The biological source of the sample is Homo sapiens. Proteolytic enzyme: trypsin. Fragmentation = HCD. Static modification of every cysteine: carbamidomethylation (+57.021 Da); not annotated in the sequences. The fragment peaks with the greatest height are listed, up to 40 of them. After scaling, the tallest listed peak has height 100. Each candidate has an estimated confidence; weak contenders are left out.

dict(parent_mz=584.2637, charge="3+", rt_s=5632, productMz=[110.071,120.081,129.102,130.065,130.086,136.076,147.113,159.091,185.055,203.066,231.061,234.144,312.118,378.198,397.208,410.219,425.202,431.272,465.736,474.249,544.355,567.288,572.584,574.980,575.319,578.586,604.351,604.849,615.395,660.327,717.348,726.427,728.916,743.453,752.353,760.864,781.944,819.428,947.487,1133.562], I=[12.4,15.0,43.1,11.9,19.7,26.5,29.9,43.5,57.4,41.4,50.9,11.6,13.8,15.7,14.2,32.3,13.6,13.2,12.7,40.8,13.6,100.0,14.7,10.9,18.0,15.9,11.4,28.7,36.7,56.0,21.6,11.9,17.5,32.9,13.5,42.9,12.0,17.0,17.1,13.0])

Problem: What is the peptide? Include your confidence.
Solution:
1. DDSNWWQGRVEGSSK - near certain, 99%

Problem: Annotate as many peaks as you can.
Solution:
129.10: y1-18
130.09: y1-17
147.11: y1
159.09: W immonium
203.07: a2
231.06: b2
234.14: y2
378.20: y4
410.22: y8^2
465.74: y9-17^2
474.25: y9^2
567.29: y10^2
578.59: parent-17^3
660.33: y11^2
717.35: y12^2
752.35: y13-17^2
760.86: y13^2
819.43: y8
947.49: y9
1133.56: y10

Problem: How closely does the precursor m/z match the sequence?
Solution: We calculate m/z 584.2642, so the error is -0.8 ppm.

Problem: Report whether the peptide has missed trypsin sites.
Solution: 1 found, after R9.